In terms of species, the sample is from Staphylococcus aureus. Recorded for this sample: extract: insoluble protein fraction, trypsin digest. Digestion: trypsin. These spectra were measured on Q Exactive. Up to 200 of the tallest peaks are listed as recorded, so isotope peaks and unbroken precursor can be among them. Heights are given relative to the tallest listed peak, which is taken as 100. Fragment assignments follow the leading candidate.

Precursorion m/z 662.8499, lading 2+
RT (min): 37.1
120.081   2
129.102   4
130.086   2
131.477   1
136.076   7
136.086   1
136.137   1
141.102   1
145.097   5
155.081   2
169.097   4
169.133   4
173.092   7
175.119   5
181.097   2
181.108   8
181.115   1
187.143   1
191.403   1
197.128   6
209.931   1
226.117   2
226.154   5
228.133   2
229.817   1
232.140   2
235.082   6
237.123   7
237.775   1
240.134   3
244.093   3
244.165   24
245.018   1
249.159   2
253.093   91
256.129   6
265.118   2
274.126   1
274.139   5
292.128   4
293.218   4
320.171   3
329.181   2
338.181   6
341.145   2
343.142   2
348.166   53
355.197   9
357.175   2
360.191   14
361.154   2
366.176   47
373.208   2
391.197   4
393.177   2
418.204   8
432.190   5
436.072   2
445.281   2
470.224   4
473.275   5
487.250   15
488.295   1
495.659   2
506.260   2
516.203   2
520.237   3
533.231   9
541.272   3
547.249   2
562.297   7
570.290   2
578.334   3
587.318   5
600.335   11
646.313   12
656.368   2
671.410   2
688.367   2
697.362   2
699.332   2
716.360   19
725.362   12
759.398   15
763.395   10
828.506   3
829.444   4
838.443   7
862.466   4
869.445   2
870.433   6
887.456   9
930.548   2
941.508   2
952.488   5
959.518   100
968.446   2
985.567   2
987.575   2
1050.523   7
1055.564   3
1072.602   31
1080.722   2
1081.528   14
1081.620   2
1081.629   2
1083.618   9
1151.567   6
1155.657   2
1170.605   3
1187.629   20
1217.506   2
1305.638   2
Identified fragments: [(244.165, "y2"), (373.208, "y3"), (487.250, "y4"), (600.335, "y5"), (763.395, "y6"), (862.466, "y7"), (959.518, "y8"), (1072.602, "y9"), (1187.629, "y10"), (253.093, "b2"), (366.176, "b3"), (562.297, "b5"), (725.362, "b6"), (838.443, "b7"), (952.488, "b8"), (1081.528, "b9"), (541.272, "b9^2"), (129.102, "y1-H2O"), (130.086, "y1-NH3"), (226.154, "y2-H2O"), (355.197, "y3-H2O"), (470.224, "y4-NH3"), (941.508, "y8-H2O"), (1170.605, "y10-NH3"), (235.082, "b2-H2O"), (348.166, "b3-H2O"), (338.181, "a3"), (697.362, "a6"), (169.133, "int PV-CO"), (197.128, "int PV"), (228.133, "int IN"), (244.093, "int NE"), (341.145, "int NEP"), (357.175, "int INE"), (360.191, "int PVY"), (391.197, "int YIN"), (473.275, "int IPVY"), (520.237, "int YINE"), (587.318, "int PVYIN"), (716.360, "int PVYINE"), (136.076, "Y immonium")]
Possible peptides:
* HDIPVYINEPK	almost certain
Modifications: none; Intensity explained: 71%; Species: Staphylococcus aureus; Neutral mass: 1323.685 Da; Order taken from the database: P10-K11